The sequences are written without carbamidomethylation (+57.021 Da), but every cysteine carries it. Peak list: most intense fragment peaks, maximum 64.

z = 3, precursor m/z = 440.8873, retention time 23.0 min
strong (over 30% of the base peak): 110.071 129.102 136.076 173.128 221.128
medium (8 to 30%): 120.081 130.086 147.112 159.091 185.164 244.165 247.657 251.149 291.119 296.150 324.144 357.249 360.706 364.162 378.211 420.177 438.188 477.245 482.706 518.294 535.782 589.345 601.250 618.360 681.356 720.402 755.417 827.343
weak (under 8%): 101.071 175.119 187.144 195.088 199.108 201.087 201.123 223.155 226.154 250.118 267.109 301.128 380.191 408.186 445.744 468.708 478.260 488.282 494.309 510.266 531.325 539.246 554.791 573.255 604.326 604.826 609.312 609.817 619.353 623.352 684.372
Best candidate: HWNYPEHLPK (very high)
Chemical formula: C63H85N17O15
Calculated mass: 1319.6411 Da
Mass error: -0.8 ppm
Explained intensity: 63%
Observed mass: 1319.640 Da
Labelled peaks: 147.112 (y1), 244.165 (y2), 357.249 (y3), 494.309 (y4), 247.657 (y4 2+), 623.352 (y5), 720.402 (y6), 360.706 (y6 2+), 324.144 (b2), 438.188 (b3), 601.250 (b4), 301.128 (b4 2+), 827.343 (b6), 482.706 (b7 2+), 539.246 (b8 2+), 129.102 (y1-H2O), 130.086 (y1-NH3), 226.154 (y2-H2O), 420.177 (b3-H2O), 296.150 (a2), 573.255 (a4), 223.155 (internal HL-CO), 251.149 (internal HL), 267.109 (internal EH), 364.162 (internal PEH), 380.191 (internal EHL), 477.245 (internal PEHL), 110.071 (immonium H), 136.076 (immonium Y), 159.091 (immonium W)

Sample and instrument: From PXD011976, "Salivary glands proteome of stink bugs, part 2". The biological source of the sample is Nezara viridula. Salivary gland proteomes of two phytophagous stink bugs, the invasive brown marmorated stink bug and the native southern green stink bug, were characterised by LC-MS/MS to compare salivary protein functions relevant to plant-insect interactions. This part of the dataset holds the southern green stink bug sample. Salivary glands from four mature females dissected, crushed and sonicated in extraction buffer; reduced, alkylated, cleaned up with a 2D Clean-Up Kit, digested in solution with trypsin; LC-MS/MS on Q Exactive Plus, positive ion mode. Conditions of this sample: material: salivary glands; sex and stage: mature female; extract: soluble protein extract, trypsin digest. Protease: trypsin. Which instrument? Q Exactive Plus.